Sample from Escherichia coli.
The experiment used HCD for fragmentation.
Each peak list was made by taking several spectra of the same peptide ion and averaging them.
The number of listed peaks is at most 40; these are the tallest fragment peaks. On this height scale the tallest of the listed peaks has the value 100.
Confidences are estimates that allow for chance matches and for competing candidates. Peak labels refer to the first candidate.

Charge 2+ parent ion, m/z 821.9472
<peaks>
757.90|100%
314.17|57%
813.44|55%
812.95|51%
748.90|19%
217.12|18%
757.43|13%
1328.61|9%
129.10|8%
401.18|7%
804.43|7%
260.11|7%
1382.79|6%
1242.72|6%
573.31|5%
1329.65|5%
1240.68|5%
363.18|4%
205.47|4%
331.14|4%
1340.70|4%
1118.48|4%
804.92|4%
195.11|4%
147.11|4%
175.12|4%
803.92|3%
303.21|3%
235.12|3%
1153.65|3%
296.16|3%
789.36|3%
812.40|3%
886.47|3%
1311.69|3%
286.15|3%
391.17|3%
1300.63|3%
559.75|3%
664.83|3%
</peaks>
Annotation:
y1 +K	147.11
y2 +R	303.21
y11	1242.72
y13 2+ +RD	757.43
b2 +ER	286.15
b3 +D	401.18
b12	1340.70
b13 2+ +R	748.90
y1-H2O	129.10
parent-H2O 2+	812.95
parent-NH3 2+	813.44
Top candidate: ERDQLQGILASERK
Confidence: high
Molecular formula: C68H119N23O24
Species: Escherichia coli
Order not fixed by the main ion series: Q4-E12